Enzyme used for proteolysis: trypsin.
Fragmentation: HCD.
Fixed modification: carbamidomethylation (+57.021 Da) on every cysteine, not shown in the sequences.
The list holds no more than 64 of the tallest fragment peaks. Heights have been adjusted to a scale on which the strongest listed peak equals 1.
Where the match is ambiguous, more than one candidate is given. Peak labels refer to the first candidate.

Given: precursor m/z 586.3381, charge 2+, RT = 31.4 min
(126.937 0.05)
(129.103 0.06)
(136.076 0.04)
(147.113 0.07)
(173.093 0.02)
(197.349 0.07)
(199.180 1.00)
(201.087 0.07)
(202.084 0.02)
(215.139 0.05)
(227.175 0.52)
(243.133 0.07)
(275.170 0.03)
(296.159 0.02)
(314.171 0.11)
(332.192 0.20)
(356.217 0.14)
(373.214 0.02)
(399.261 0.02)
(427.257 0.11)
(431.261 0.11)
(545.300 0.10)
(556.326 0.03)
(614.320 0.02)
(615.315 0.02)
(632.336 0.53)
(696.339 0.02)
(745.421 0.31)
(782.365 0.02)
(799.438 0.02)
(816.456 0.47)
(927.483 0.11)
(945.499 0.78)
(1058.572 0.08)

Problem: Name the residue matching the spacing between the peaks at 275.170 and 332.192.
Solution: The observed gap, 57.022, agrees with the residue mass of glycine (G), 57.021.

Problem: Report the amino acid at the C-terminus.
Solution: K, that is, lysine.

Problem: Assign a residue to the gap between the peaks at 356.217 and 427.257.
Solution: The gap comes to 71.040. The residue that fits is alanine (A), residue mass 71.037.

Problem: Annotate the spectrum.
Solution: a2 (199.180), y9 (945.499), y6 (632.336), b2 (227.175), y8 (816.456), y7 (745.421), y3 (332.192), b3 (356.217), b4 (427.257), internal-LEA (314.171), y4 (431.261), y9-18 (927.483), y5 (545.300), y10 (1058.572), internal-LE (243.133), y1 (147.113), internal-EA (201.087), y1-18 (129.103), internal-LE-28 (215.139), y2 (275.170), y6-17 (615.315), y7^2+ (373.214), y8-17 (799.438), y6-18 (614.320), a4 (399.261), internal-SN (202.084), internal-EA-28 (173.093), internal-LEA-18 (296.159)

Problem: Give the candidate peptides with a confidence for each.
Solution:
1. LLEAISNVGQK, 0.99

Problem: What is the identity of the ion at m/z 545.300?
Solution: What appears at m/z 545.300 is y5, namely the last 5 residues (NVGQK), charge 1+.

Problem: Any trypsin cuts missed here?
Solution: Missed cleavages: none.

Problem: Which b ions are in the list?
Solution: b2, b3 and b4.